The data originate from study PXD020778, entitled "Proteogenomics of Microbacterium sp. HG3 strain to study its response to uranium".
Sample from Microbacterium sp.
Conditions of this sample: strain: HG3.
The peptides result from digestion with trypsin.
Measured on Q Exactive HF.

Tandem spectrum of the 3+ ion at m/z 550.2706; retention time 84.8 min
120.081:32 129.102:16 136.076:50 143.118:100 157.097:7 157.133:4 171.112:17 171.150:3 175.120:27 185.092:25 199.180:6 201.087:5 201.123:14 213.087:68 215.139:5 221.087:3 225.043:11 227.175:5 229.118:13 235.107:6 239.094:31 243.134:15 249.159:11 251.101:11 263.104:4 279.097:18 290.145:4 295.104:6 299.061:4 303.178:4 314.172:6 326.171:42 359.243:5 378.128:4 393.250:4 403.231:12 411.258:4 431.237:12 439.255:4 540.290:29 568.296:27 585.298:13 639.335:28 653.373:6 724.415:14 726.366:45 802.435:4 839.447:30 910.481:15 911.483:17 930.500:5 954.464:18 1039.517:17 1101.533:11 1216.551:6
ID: VGIYDFDDALHLDR
Assignment confidence: 0.99
Molecular formula: C74H109N19O24
Calculated monoisotopic mass: 1647.7893 Da
Bond coverage: 11 of 13
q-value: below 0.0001
Neutral mass: 1647.790 Da
Order not fixed by the main ion series: V1-G2, I3-Y4
Fragment ions: 120.081 F immonium | 129.102 a2 | 136.076 Y immonium | 157.097 b2 | 175.120 y1 | 290.145 y2 | 378.128 int DFD | 403.231 y3 | 540.290 y4 | 653.373 y5 | 724.415 y6 | 839.447 y7 | 954.464 y8 | 1101.533 y9 | 1216.551 y10
Looks chimeric with: GIPDLLEAISAHQQR, 3+, precursor 549.97. Ions: 171.112 b2 | 303.178 y2 | 431.237 y3 | 568.296 y4 | 639.335 y5 | 726.366 y6 | 910.481 y8